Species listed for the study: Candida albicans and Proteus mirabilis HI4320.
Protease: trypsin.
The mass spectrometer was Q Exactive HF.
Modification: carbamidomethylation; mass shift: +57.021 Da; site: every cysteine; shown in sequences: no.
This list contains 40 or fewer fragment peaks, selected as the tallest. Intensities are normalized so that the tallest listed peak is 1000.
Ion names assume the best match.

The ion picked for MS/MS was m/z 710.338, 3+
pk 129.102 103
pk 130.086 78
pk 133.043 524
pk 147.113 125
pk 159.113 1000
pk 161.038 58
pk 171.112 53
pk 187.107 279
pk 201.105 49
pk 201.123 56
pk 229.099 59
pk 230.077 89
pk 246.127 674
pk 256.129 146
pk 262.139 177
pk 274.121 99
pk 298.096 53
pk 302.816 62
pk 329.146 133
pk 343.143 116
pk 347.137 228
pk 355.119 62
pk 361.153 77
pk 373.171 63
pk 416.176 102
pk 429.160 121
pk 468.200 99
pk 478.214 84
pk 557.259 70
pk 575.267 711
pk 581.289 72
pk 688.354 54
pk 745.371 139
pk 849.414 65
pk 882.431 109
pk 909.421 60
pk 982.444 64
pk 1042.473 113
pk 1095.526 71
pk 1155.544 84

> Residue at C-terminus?
Lysine, written K.

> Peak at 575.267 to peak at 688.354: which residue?
The gap equals 113.087 and corresponds to leucine or isoleucine (L/I), which has a residue mass of 113.084.

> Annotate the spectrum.
159.113  a2+
575.267  y5+
246.127  internal CI-CO
133.043  imm. C(cam)
187.107  b2+
347.137  b3+
262.139  y2+
745.371  y7+
329.146  internal VND
147.113  y1+
429.160  internal PSED
343.143  internal CIS-H2O
882.431  y8+
129.102  y1-H2O+
416.176  internal SVND
468.200  internal ICHG
274.121  internal CI
230.077  internal ND
1155.544  y10+
478.214  y4+
130.086  y1-NH3+
361.153  internal CIS
557.259  y5-H2O+
373.171  y3-H2O+
355.119  internal CHG
201.123  internal IS
688.354  y6+
298.096  internal CH
171.112  internal GI

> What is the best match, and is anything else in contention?
SVCISVNDVICHGIPSEDK
Match confidence: near certain, 99%

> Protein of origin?
Methionine aminopeptidase (map2, B4F2D4, Proteus mirabilis), residues 68 to 86.

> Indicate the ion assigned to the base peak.
m/z 159.113 is a2+: the first 2 residues (SV), charge 1+, minus CO.